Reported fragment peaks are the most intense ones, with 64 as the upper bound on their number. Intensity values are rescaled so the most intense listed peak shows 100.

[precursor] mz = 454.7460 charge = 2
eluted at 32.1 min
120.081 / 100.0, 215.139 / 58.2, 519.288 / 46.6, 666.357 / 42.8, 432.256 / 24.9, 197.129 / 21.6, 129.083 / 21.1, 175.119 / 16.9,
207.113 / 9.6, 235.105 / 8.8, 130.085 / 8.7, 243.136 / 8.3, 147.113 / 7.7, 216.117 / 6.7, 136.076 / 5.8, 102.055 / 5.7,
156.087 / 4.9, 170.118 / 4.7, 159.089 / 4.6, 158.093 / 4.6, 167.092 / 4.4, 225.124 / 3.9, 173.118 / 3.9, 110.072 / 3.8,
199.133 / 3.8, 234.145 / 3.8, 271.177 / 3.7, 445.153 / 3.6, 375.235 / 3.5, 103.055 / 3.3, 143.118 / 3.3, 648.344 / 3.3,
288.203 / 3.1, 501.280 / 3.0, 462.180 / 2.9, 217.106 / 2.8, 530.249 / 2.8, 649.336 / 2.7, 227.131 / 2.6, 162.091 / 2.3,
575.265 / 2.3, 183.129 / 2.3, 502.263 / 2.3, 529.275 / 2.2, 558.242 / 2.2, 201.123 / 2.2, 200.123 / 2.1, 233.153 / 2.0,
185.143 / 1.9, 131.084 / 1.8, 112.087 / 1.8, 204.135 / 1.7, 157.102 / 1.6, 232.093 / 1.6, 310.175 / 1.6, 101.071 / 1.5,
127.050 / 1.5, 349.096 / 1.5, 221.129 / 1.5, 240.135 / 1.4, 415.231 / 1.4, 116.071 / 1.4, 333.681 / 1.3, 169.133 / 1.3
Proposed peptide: EIFSGSLR 99%
Matched intensity: 66%
Protein: Very large A-kinase anchor protein (CRYBG3, Q68DQ2)
Location: 172-179
Organism: Homo sapiens
Measured neutral mass: 907.477 Da
Residues whose order the peaks leave open: E1-I2
Ions assigned:
* 120.081 = immonium F
* 215.139 = a2
* 519.288 = y5
* 666.357 = y6
* 432.256 = y4
* 175.119 = y1
* 243.136 = b2
* 102.055 = a1
* 158.093 = y1-NH3
* 225.124 = b2-H2O
* 271.177 = y2-NH3
* 375.235 = y3
* 648.344 = y6-H2O
* 288.203 = y2
* 501.280 = y5-H2O
* 649.336 = y6-NH3
* 502.263 = y5-NH3
* 201.123 = internal SL
* 112.087 = immonium R-NH3
* 232.093 = internal SGS
* 415.231 = y4-NH3
* 333.681 = y6^2

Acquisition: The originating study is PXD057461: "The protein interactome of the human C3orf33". The sample was taken from Homo sapiens. The sample: strain: U2OS; material: cells; genotype: stable expression of 3xFlag-tagged C3orf33; treatment: anti-Flag affinity purification; medium: DMEM high glucose with 10% FBS; extract: anti-Flag bead eluate (3xFlag peptide competition). Enzyme: trypsin. Recorded on Q Exactive.